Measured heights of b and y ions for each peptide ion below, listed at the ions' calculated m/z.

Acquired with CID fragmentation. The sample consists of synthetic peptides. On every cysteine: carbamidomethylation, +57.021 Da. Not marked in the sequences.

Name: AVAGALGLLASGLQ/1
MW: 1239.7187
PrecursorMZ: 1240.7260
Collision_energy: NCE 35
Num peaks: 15
483.293 30 b6
540.314 20 b7
588.335 50 y6
653.398 140 b8
701.419 20 y7
758.441 80 y8
766.482 300 b9
837.519 360 b10
871.525 60 y9
924.551 310 b11
942.562 10 y10
981.573 360 b12
999.583 70 y11
1070.620 90 y12
1094.657 999 b13

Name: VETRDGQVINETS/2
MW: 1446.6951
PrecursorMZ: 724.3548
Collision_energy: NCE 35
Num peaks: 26
229.118 10 b2
336.140 30 y3
443.225 20 b8(2+)
450.183 150 y4
486.267 70 b4
499.767 40 b9(2+)
556.788 70 b10(2+)
559.775 20 y10(2+)
563.267 160 y5
601.294 160 b5
610.299 120 y11(2+)
621.310 470 b11(2+)
658.315 100 b6
662.336 370 y6
671.833 729 b12(2+)
674.821 230 y12(2+)
786.374 240 b7
790.394 30 y7
847.416 50 y8
885.442 529 b8
962.443 60 y9
998.527 999 b9
1112.569 190 b10
1118.544 10 y10
1219.591 60 y11
1241.612 160 b11

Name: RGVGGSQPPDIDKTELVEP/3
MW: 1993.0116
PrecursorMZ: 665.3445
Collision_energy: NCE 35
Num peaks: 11
245.113 35 y2
532.778 24 b11(2+)
642.332 118 b7
676.851 106 y12(2+)
769.384 47 b15(2+)
815.451 24 y7
825.926 141 b16(2+)
875.460 999 b17(2+)
890.952 24 y17(2+)
930.478 24 y8
939.981 811 b18(2+)

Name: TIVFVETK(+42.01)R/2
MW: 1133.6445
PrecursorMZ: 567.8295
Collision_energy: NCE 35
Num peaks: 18
175.119 30 y1
215.139 320 b2
288.161 70 y4(2+)
314.207 290 b3
337.695 10 y5(2+)
345.224 120 y2
411.229 20 y6(2+)
446.272 240 y3
461.276 759 b4
480.774 30 b8(2+)
560.344 170 b5
575.315 539 y4
674.383 480 y5
689.387 110 b6
790.435 60 b7
821.452 859 y6
920.520 999 y7
960.540 100 b8

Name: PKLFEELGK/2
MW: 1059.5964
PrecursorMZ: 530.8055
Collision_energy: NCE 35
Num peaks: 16
204.134 40 y2
226.155 250 b2
317.218 90 y3
339.239 130 b3
429.242 10 b7(2+)
446.261 90 y4
482.279 260 y8(2+)
486.307 40 b4
575.304 70 y5
615.350 80 b5
722.372 350 y6
744.393 110 b6
835.456 999 y7
857.477 90 b7
914.498 60 b8
963.551 50 y8

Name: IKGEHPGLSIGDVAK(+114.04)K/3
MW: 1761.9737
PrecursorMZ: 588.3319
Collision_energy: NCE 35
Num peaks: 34
242.186 40 b2
360.195 30 b7(2+)
366.206 20 y6(2+)
389.251 50 y2
416.737 120 b8(2+)
422.748 40 y7(2+)
428.250 10 b4
460.288 290 y3
466.264 20 y8(2+)
516.795 270 b10(2+)
522.806 20 y9(2+)
545.306 150 b11(2+)
551.317 50 y10(2+)
559.356 160 y4
565.309 300 b5
599.843 340 y11(2+)
602.820 110 b12(2+)
652.354 160 b13(2+)
668.373 70 y12(2+)
674.383 140 y5
687.872 40 b14(2+)
719.383 30 b7
731.405 589 y6
732.894 170 y13(2+)
761.405 999 y14(2+)
808.941 110 b15(2+)
825.452 120 y15(2+)
832.468 40 b8
844.489 70 y7
919.500 50 b9
931.521 100 y8
1032.584 10 b10
1044.605 10 y9
1198.679 20 y11

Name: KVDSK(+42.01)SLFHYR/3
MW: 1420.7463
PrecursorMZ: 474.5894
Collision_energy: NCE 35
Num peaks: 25
175.119 70 y1
228.171 30 b2
238.124 70 y3(2+)
311.658 130 y4(2+)
338.182 180 y2
343.198 50 b3
344.187 50 b6(2+)
368.200 60 y5(2+)
400.729 30 b7(2+)
411.716 60 y6(2+)
430.230 30 b4
475.241 10 y3
496.769 40 y7(2+)
540.285 310 y8(2+)
542.793 90 b9(2+)
597.799 999 y9(2+)
600.335 40 b5
622.310 340 y4
624.325 40 b10(2+)
647.333 719 y10(2+)
687.367 140 b6
735.394 40 y5
800.451 110 b7
822.426 70 y6
947.520 20 b8

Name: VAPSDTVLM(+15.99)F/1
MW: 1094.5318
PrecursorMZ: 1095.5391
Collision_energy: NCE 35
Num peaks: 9
426.206 30 y3
525.274 20 y4
571.272 30 b6
626.322 30 y5
670.341 130 b7
741.349 10 y6
783.425 160 b8
925.434 999 y8
930.460 230 b9

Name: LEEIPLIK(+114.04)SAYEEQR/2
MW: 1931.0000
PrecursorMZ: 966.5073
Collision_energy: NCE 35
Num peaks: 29
303.178 30 y2
372.177 120 b3
432.220 40 y3
485.261 70 b4
561.263 70 y4
562.770 10 y8(2+)
582.313 20 b5
619.312 40 y9(2+)
675.854 10 y10(2+)
695.397 110 b6
724.326 999 y5
780.923 160 y12(2+)
795.363 110 y6
808.482 100 b7
845.444 50 y13(2+)
882.395 380 y7
909.965 70 y14(2+)
1050.619 130 b8
1124.533 400 y8
1137.651 20 b9
1208.688 30 b10
1237.617 120 y9
1350.701 40 y10
1371.752 30 b11
1447.754 739 y11
1500.794 30 b12
1560.838 10 y12
1629.837 20 b13
1757.896 20 b14

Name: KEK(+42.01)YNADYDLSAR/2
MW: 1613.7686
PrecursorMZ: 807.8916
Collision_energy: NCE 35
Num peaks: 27
246.156 20 y2
258.145 30 b2
333.188 130 y3
428.250 150 b3
446.272 879 y4
512.738 30 y9(2+)
561.299 170 y5
585.259 10 b9(2+)
591.314 150 b4
594.270 10 y10(2+)
679.323 80 y11(2+)
705.357 100 b5
724.362 999 y6
743.844 90 y12(2+)
776.394 140 b6
839.389 500 y7
891.421 659 b7
910.427 519 y8
1024.469 919 y9
1054.484 70 b8
1169.511 739 b9
1187.533 859 y10
1282.595 90 b10
1357.638 470 y11
1369.627 40 b11
1440.664 60 b12
1486.681 290 y12

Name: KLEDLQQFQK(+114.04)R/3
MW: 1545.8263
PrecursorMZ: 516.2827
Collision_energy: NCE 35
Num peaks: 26
175.119 100 y1
242.186 70 b2
273.161 20 y3(2+)
300.174 40 b5(2+)
346.696 290 y4(2+)
364.203 330 b6(2+)
371.229 170 b3
410.725 210 y5(2+)
417.257 410 y2
428.232 260 b7(2+)
474.754 60 y6(2+)
486.256 460 b4
501.766 270 b8(2+)
531.296 340 y7(2+)
545.315 939 y3
565.796 40 b9(2+)
588.810 140 y8(2+)
599.340 500 b5
653.331 180 y9(2+)
686.865 160 b10(2+)
692.384 999 y4
709.873 859 y10(2+)
727.398 490 b6
820.442 490 y5
855.457 350 b7
1002.525 40 b8

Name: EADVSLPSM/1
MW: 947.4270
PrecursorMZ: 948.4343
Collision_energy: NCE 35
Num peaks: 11
316.114 40 b3
334.143 170 y3
415.182 30 b4
447.227 80 y4
502.214 20 b5
534.259 50 y5
615.298 999 b6
633.328 10 y6
712.351 20 b7
748.355 20 y7
799.383 70 b8